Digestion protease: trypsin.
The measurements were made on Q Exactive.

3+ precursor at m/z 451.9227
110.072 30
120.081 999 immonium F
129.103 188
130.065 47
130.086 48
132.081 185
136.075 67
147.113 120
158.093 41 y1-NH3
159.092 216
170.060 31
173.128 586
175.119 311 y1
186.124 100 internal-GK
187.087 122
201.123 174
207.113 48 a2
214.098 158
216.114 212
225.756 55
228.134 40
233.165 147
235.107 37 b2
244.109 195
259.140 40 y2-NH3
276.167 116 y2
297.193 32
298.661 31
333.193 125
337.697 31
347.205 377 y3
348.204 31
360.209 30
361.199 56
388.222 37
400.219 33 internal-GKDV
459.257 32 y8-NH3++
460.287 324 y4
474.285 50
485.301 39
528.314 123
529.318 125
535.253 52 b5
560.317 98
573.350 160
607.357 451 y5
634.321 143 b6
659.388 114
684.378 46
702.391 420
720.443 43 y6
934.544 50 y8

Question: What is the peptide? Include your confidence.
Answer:
1. FSGKDVIFIATR [0.99]

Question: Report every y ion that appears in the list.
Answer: y1, y2, y3, y4, y5, y6 and y8.

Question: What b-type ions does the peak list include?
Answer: b2, b5 and b6.

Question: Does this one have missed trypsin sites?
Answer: The peptide has 1, after K4.